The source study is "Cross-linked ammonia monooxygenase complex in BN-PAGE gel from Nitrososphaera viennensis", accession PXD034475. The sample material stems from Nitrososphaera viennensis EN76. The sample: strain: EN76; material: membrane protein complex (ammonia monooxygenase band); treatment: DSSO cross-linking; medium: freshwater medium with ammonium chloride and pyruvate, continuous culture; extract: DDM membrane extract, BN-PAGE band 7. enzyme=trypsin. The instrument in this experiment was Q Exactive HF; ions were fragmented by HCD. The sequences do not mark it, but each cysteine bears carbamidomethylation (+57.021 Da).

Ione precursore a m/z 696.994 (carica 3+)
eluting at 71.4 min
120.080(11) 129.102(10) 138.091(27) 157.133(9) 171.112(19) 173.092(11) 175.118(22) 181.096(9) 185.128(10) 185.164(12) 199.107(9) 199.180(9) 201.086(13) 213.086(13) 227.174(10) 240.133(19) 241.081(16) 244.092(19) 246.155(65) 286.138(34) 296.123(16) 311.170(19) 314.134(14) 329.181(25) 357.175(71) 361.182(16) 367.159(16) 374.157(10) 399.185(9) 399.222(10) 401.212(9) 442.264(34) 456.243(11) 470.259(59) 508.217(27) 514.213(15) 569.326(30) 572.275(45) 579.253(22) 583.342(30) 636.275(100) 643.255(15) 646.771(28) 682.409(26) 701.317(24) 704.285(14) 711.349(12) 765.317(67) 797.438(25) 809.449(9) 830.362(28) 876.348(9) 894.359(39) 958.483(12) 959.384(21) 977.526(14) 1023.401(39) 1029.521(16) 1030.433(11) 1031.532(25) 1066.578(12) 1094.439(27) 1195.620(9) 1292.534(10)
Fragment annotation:
  157.13 int(AI-CO)
  171.11 b2
  173.09 int(TA)
  175.12 y1
  181.10 y3++
  185.13 int(AI)
  199.11 int(PT)
  199.18 int(IL-CO)
  201.09 int(AE)
  213.09 int(DP)
  227.17 int(IL)
  244.09 int(GDA)
  246.16 y2
  286.14 b3
  296.12 int(DPT-H2O)
  314.13 int(DPT)
  329.18 a4
  357.18 b4
  361.18 y3
  374.16 y7-H2O++
  399.19 int(PTAE)
  442.26 a5
  470.26 b5
  508.22 y4
  572.28 y6-CH4SO
  579.25 y5
  583.34 b6
  636.28 y6
  646.77 y12++
  682.41 b7
  701.32 y7-CH4SO
  704.29 y13++
  765.32 y7
  797.44 b8
  830.36 y8-CH4SO
  876.35 y8-H2O
  894.36 y8
  977.53 b10-H2O
  1023.40 y9
  1030.43 y10-CH4SO
  1066.58 b11
  1094.44 y10
  1195.62 b12
  1292.53 y12
Peptide matches:
  IGDAILVDPTAEEEGAM(ox)DAR (secure)
Mods: oxidation on M17 | Chemical formula: C86H141N23O35S | Calculated monoisotopic mass: 2087.9681 Da | Explained intensity: 78% | Backbone bonds with an ion: 17 of 19 | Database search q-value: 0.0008 | From protein: Exosome complex component Rrp42 (ecx2, A0A060HBQ2) | Residues: 203-222 | Observed mass: 2087.960 Da